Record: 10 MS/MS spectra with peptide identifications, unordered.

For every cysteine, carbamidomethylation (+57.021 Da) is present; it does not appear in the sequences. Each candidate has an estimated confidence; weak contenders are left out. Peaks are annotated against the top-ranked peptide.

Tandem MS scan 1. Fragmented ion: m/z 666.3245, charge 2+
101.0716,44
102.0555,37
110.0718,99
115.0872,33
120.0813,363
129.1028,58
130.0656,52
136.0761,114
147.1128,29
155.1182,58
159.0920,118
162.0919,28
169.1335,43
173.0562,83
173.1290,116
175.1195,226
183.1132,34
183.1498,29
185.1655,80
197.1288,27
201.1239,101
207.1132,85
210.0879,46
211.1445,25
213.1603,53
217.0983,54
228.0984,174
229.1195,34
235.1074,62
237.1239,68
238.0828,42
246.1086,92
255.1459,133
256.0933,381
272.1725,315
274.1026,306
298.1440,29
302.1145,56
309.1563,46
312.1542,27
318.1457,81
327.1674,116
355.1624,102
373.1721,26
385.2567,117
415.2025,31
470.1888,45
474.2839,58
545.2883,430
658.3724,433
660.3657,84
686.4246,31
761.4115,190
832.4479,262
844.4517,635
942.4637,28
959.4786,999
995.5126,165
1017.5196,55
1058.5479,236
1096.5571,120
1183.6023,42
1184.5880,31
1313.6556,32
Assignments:
175.1195 y1
272.1725 y2
385.2567 y3
545.2883 y4
658.3724 y5
844.4517 y6
959.4786 y7
1058.5479 y8
173.0562 b2
274.1026 b3
373.1721 b4
255.1459 y2-NH3
256.0933 b3-H2O
355.1624 b4-H2O
470.1888 b5-H2O
246.1086 a3
173.1290 int. TV-CO
183.1132 int. TV-H2O
183.1498 int. LP-CO
201.1239 int. TV
211.1445 int. LP
302.1145 int. DW
159.0920 immonium W
Interpretation: DGTVDWLCLPR (confidence 0.99)
Modified residues: only the fixed ones
Formula: C58H90N16O18S
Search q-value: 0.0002
Residues the ladder does not order: D1-G2

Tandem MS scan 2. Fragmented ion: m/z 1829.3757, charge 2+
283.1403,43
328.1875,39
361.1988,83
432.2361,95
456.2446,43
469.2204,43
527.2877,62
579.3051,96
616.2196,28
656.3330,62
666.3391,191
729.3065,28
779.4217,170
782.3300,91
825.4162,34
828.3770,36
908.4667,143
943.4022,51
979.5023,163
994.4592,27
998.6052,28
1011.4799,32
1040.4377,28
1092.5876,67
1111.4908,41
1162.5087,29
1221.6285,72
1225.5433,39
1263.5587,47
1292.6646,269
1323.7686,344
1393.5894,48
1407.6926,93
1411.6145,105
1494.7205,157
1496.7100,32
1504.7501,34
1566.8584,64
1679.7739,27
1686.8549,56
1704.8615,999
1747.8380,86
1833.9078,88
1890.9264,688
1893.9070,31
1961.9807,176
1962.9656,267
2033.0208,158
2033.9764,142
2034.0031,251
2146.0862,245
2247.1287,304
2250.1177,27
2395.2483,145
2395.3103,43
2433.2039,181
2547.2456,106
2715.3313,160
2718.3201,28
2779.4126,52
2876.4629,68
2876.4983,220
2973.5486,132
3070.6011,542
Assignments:
361.1988 y2
432.2361 y3
579.3051 y4
666.3391 y5
779.4217 y6
908.4667 y7
979.5023 y8
1092.5876 y9
1221.6285 y10
1292.6646 y11
1407.6926 y12
1494.7205 y13
1704.8615 y15
1833.9078 y16
1890.9264 y17
1961.9807 y18
2033.0208 y19
2146.0862 y20
2247.1287 y21
2433.2039 y22
2547.2456 y23
2715.3313 y25
328.1875 b3
456.2446 b4
527.2877 b5
656.3330 b6
828.3770 b8
943.4022 b9
1111.4908 b11
1225.5433 b12
1411.6145 b13
1686.8549 y15-H2O
1679.7739 b16-NH3
283.1403 int. PAN
469.2204 int. PANW
Interpretation: DVLQAEGDDPANWTLAAGEPLSDAELAELSFAWR (confidence 0.99)
Modified residues: none
Formula: C162H241N41O56
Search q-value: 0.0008
Residues the ladder does not order: D1-L3, G7-D8, P10-A11, P20-L21, W33-R34

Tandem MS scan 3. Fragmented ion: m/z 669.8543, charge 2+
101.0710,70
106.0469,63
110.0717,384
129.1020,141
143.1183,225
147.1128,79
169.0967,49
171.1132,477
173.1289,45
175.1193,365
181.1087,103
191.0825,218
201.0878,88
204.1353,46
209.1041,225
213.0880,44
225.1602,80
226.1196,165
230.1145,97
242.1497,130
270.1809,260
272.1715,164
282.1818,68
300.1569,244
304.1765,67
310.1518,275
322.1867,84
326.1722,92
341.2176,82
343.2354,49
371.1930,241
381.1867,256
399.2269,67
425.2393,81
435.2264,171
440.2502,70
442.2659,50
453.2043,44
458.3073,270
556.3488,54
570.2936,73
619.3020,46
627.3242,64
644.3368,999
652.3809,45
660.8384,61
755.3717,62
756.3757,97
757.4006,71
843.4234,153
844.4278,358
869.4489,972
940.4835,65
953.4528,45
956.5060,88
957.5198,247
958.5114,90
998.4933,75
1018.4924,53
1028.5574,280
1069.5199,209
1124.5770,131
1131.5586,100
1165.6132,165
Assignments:
147.1128 y1
204.1353 y2
644.3368 y7
869.4489 y9
435.2264 y9++
998.4933 y10
1069.5199 y11
171.1132 b2
270.1809 b3
341.2176 b4
129.1020 y1-H2O
755.3717 y8-NH3
143.1183 a2
660.8384 p-H2O++
226.1196 int. PGA
242.1497 int. AVA
300.1569 int. VAE
371.1930 int. AVAE
101.0710 immonium Q
Interpretation: VAVAEPQPGAQSGK (confidence 0.99)
Modified residues: none
Formula: C57H95N17O20
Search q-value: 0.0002
Residues the ladder does not order: V1-A2, P6-Q7, P8-S12

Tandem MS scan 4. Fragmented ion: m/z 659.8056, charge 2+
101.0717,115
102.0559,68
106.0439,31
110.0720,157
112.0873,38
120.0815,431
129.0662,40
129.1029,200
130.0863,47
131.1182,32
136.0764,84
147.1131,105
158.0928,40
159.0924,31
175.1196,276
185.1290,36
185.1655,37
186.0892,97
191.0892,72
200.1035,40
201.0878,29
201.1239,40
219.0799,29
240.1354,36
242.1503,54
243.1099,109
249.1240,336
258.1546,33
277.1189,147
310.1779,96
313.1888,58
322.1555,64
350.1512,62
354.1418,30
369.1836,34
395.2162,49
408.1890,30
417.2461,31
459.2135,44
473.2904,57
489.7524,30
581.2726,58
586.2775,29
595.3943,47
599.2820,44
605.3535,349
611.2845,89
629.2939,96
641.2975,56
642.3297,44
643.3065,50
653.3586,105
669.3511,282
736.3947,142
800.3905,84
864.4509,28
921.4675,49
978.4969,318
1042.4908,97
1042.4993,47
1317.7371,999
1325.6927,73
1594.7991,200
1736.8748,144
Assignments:
175.1196 y1
322.1555 y2
459.2135 y3
669.3511 y5
800.3905 y6
1042.4908 y9
586.2775 y10++
277.1189 b2
158.0928 y1-NH3
258.1546 y2-CH4SO
395.2162 y3-CH4SO
605.3535 y5-CH4SO
736.3947 y6-CH4SO
864.4509 y7-CH4SO
921.4675 y8-CH4SO
978.4969 y9-CH4SO
249.1240 a2
243.1099 int. GGQ
101.0717 immonium Q
102.0559 immonium E
110.0720 immonium H
112.0873 immonium R-NH3
120.0815 immonium F
Interpretation: FEGGQMPLHM[Oxidation]R (confidence 0.99)
Modified residues: oxidation on M10
Formula: C56H87N17O16S2
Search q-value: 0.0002
Residues the ladder does not order: G3-Q5, P7-L8

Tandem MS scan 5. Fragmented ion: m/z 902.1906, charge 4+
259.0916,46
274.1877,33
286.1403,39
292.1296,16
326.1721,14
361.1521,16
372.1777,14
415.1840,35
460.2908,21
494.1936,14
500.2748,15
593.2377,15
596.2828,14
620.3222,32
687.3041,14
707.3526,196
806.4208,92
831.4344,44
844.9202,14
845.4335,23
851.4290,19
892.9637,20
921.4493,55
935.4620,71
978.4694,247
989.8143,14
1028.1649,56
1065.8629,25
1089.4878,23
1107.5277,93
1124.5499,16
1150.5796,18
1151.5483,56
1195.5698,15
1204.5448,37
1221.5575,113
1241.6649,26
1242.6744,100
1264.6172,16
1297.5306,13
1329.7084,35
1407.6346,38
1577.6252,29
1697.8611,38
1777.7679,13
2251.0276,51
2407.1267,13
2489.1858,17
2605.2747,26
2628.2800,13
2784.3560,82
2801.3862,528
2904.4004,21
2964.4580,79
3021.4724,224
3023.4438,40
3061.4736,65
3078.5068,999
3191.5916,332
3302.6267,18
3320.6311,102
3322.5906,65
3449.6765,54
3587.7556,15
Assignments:
831.4344 y6
2251.0276 y21
2407.1267 y22
2605.2747 y24
2801.3862 y26
2964.4580 y27
3021.4724 y28
3078.5068 y29
3191.5916 y30
3320.6311 y31
3449.6765 y32
286.1403 b3
415.1840 b4
1124.5499 b23++
2904.4004 b29
1195.5698 y22-NH3++
2489.1858 y23-NH3
2784.3560 y26-NH3
3061.4736 y29-NH3
3302.6267 y31-H2O
259.0916 int. EE
292.1296 int. SGF
372.1777 int. EEL
Interpretation: GVEELGGYPVVVRPSFTMGGAGSGFAHDEEELRR (confidence 0.90)
Modified residues: none
Formula: C157H241N45O51S
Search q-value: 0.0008
Residues the ladder does not order: G1-V2, P9-V10, P14-S23, G24-D28, E30-R34

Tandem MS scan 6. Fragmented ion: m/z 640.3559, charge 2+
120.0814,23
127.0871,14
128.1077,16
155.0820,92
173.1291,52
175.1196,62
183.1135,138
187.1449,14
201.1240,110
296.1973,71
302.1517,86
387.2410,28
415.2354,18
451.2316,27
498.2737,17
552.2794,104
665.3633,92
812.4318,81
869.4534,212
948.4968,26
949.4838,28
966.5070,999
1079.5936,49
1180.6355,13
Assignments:
175.1196 y1
451.2316 y3
552.2794 y4
665.3633 y5
812.4318 y6
869.4534 y7
966.5070 y8
1079.5936 y9
1180.6355 y10
201.1240 b2
948.4968 y8-H2O
949.4838 y8-NH3
183.1135 b2-H2O
296.1973 b3-H2O
173.1291 a2
127.0871 int. PG-CO
155.0820 int. PG
302.1517 int. PGF
415.2354 int. IPGF
120.0814 immonium F
Interpretation: VTIPGFLTFER (confidence 0.99)
Modified residues: none
Formula: C61H94N14O16
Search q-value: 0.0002
Residues the ladder does not order: F9-E10

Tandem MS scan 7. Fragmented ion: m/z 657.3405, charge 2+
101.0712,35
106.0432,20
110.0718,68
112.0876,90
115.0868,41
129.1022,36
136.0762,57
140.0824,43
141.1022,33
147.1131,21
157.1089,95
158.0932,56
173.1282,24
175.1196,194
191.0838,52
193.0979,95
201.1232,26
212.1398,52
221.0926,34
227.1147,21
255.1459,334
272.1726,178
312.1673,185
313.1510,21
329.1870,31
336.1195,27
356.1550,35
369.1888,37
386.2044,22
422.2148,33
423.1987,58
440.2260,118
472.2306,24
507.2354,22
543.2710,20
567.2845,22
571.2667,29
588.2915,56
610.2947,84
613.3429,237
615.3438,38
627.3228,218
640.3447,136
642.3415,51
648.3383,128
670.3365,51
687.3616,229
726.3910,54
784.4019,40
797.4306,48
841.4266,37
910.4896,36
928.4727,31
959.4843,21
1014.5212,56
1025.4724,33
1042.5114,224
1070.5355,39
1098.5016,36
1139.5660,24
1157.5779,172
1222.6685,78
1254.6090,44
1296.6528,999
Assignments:
175.1196 y1
272.1726 y2
627.3228 y6
726.3910 y7
797.4306 y8
1070.5355 y10
1157.5779 y11
588.2915 b5
687.3616 b6
928.4727 b9
1042.5114 b10
1139.5660 b11
157.1089 y1-H2O
158.0932 y1-NH3
255.1459 y2-NH3
369.1888 y3-NH3
610.2947 y6-NH3
227.1147 b2-NH3
571.2667 b5-NH3
670.3365 b6-NH3
1014.5212 a10
648.3383 p-H2O++
356.1550 int. PGSN
112.0876 immonium R-NH3
Interpretation: RSCLAVPGSNPR (confidence 0.99)
Modified residues: only the fixed ones
Formula: C53H92N20O17S
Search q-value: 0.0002
Residues the ladder does not order: C3-L4, P7-S9

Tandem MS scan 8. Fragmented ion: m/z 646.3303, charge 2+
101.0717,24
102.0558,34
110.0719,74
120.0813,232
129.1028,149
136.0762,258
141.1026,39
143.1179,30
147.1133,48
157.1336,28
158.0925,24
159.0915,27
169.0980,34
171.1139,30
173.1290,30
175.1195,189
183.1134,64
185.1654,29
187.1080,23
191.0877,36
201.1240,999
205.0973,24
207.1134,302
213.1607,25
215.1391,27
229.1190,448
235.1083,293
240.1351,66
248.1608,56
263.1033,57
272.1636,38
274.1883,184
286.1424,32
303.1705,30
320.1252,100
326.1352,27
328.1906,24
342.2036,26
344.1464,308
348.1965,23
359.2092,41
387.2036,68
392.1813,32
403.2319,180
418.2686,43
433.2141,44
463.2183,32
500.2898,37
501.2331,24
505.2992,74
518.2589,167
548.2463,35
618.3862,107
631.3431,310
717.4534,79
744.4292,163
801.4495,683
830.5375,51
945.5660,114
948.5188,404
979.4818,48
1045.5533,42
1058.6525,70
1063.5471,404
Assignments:
175.1195 y1
274.1883 y2
403.2319 y3
518.2589 y4
631.3431 y5
744.4292 y6
801.4495 y7
948.5188 y8
1063.5471 y9
229.1190 b2
344.1464 b3
158.0925 y1-NH3
501.2331 y4-NH3
326.1352 b3-H2O
201.1240 a2
143.1179 int. GL-CO
171.1139 int. GL
205.0973 int. FG
235.1083 int. DF-CO
263.1033 int. DF
320.1252 int. DFG
342.2036 int. LID
102.0558 immonium E
120.0813 immonium F
Interpretation: DLDFGLIDEVR (confidence 0.99)
Modified residues: none
Formula: C57H90N14O20
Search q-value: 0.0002
Residues the ladder does not order: D1-L2

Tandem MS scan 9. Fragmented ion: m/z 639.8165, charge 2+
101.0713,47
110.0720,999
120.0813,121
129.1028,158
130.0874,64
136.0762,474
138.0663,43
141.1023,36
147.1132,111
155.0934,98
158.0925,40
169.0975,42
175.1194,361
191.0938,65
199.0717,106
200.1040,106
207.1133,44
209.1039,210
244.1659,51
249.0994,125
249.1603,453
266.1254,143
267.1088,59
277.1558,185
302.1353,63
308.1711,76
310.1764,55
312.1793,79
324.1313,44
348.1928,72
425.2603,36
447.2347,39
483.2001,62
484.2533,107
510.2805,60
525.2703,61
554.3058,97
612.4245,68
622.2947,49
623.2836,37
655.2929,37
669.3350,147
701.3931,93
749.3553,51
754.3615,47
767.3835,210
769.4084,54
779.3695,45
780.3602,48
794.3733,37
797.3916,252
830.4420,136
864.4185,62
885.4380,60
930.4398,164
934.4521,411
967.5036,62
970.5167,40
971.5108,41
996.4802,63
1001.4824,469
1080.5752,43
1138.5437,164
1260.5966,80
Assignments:
147.1132 y1
310.1764 y2
525.2703 y4
885.4380 y8
266.1254 b2
655.2929 b6
754.3615 b7
129.1028 y1-H2O
130.0874 y1-NH3
996.4802 y9-NH3
249.0994 b2-NH3
101.0713 immonium Q
110.0720 immonium H
120.0813 immonium F
136.0762 immonium Y
Interpretation: HQQGFGVNTYK (confidence 0.99)
Modified residues: none
Formula: C57H83N17O17
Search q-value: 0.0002
Residues the ladder does not order: H1-Q2, G4-G6, N8-T9

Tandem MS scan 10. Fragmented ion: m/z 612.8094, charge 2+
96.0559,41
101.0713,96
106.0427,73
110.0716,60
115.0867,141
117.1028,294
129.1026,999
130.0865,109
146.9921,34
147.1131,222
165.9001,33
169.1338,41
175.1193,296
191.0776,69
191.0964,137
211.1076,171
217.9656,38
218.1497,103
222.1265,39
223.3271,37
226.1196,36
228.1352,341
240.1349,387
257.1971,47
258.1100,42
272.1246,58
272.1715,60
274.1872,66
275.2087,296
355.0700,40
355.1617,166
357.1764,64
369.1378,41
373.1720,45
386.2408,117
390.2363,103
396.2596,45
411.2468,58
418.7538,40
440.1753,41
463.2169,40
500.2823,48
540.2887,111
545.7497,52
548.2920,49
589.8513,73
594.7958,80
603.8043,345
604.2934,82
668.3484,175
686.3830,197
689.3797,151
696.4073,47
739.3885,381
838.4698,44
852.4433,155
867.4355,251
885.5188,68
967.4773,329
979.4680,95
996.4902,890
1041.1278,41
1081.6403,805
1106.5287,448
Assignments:
147.1131 y1
275.2087 y2
390.2363 y3
689.3797 y6
852.4433 y7
967.4773 y8
548.2920 y9++
373.1720 b3
129.1026 y1-H2O
130.0865 y1-NH3
257.1971 y2-H2O
240.1349 b2-H2O
355.1617 b3-H2O
603.8043 p-H2O++
604.2934 p-NH3++
463.2169 int. YAEV
Interpretation: EKDYAEVDKK (confidence 0.99)
Modified residues: none
Formula: C53H85N13O20
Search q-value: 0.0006
Residues the ladder does not order: A5-V7

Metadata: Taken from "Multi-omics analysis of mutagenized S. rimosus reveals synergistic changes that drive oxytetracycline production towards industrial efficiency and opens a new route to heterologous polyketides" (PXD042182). Sample source (organism): Streptomyces rimosus subsp. rimosus. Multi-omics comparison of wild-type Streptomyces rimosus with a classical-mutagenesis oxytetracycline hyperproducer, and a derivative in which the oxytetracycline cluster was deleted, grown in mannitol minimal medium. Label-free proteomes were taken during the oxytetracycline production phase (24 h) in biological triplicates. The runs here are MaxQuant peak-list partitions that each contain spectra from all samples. Protease for the digest: trypsin. The data come from Q Exactive HF. Fragment peaks have been charge-reduced to 1+ wherever their charge could be determined.